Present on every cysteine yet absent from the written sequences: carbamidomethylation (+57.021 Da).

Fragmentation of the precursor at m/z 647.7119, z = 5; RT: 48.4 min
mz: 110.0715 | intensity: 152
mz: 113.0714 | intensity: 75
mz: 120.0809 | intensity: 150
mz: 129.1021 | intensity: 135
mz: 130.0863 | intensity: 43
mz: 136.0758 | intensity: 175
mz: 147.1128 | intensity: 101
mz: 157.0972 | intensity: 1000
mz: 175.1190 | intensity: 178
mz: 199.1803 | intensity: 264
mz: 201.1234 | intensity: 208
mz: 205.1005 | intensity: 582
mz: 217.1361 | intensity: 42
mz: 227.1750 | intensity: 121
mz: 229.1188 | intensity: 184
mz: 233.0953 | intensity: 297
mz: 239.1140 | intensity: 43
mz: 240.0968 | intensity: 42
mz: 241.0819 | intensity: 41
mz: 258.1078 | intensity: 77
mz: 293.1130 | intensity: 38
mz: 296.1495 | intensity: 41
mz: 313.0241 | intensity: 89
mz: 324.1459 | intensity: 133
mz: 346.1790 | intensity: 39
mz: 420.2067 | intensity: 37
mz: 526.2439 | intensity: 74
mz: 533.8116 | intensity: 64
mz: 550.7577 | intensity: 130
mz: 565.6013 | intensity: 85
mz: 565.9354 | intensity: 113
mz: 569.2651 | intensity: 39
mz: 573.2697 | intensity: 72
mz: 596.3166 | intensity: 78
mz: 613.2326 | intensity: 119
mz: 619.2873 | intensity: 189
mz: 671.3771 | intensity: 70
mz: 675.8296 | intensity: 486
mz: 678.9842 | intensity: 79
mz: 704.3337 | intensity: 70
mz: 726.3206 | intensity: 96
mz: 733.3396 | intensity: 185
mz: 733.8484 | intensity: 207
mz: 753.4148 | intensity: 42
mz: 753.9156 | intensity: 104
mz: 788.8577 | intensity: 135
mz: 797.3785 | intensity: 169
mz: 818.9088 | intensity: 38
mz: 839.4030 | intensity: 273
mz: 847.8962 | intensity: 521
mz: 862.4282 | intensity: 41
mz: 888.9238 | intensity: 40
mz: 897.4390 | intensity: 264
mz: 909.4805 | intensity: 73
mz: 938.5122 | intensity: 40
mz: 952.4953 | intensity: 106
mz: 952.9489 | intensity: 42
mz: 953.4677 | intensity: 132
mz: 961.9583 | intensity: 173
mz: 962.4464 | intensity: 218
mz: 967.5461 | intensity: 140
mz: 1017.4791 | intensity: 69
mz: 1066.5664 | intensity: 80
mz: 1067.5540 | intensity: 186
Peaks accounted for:
- y1 +R, 175.12
- y8²⁺, 550.76
- y9²⁺ +H, 619.29
- y10²⁺ +L, 675.83
- y11²⁺ +D, 733.34
- y12²⁺ +Q, 797.38
- y13²⁺ +T, 847.90
- y13³⁺, 565.60
- y14²⁺ +V, 897.44
- y15²⁺ +E, 961.96
- b2 +TM, 233.10
- b3 +L, 346.18
- y12-NH3²⁺, 788.86
- y14-NH3²⁺, 888.92
- y15-H2O²⁺, 952.95
- y16-NH3²⁺, 1017.48
- a2, 205.10
- LI-CO internal, 199.18
- VT internal, 201.12
- LI internal, 227.18
- DL internal, 229.12
- TH internal, 239.11
- QE-H2O internal, 240.10
- QE internal, 258.11
- YE internal, 293.11
- imm. H, 110.07
- imm. F, 120.08
- imm. Y, 136.08
- y13³⁺ M+1, 565.94
Putative peptide: TMLITHMQDLQEVTQDLHYENFRSER
Confidence in the match: 0.90
PTMs: none
Calculated monoisotopic mass: 3233.5234 Da
Error: -0.1 ppm
Intensity explained: 55%
Cleavages seen: 11 of 25
Taxon: Homo sapiens
Measured neutral mass: 3233.523 Da
Order not shown by the fragments: T1-M2, I4-Q11, Y19-E25

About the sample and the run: The sample derives from Homo sapiens. The enzyme used for digestion was trypsin. Dissociation method: HCD.